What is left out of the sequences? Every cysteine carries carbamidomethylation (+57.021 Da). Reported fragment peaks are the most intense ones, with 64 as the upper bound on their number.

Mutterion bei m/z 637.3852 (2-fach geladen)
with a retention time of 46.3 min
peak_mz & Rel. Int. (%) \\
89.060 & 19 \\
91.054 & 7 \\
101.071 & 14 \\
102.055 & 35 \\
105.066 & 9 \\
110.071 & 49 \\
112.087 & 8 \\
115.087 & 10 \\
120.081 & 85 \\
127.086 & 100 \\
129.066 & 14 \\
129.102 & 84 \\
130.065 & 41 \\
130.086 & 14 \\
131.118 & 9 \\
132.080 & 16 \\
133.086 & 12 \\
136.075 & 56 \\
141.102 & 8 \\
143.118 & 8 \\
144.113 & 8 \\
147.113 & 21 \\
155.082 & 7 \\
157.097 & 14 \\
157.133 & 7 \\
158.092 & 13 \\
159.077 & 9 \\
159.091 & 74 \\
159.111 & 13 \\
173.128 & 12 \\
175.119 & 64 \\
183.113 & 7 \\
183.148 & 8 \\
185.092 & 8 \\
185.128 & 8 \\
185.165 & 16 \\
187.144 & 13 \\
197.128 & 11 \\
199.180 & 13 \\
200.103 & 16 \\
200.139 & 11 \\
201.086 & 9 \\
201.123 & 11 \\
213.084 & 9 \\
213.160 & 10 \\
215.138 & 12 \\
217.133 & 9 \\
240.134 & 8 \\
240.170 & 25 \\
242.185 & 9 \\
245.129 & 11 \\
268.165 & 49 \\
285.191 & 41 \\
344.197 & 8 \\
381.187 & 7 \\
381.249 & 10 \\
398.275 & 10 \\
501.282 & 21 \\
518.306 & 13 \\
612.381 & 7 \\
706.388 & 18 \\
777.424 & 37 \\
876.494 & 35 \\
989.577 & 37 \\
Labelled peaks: y(1) +R at 175.119 | y(4) +PFV at 518.306 | y(6) +ST at 706.388 | y(7) +A at 777.424 | y(8) +V at 876.494 | y(9) +L at 989.577 | b(2) +LK[Carbamyl] at 285.191 | b(3) +L at 398.275 | y(1)-NH3 at 158.092 | y(4)-NH3 at 501.282 | b(2)-NH3 at 268.165 | b(3)-NH3 at 381.249 | internal PFV at 344.197 | R-NH3 immonium at 112.087 | F immonium at 120.081
Potential peptides:
  LK[Carbamyl]LVASTPFVR [weak, 45%]
  [Carbamyl]-LKLVASTPFVR [weak, 40%]
Same sequence; the site is what is uncertain.
Measured neutral mass: 1272.756 Da

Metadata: Proteins were proteolysed with trypsin. Fragmented by HCD.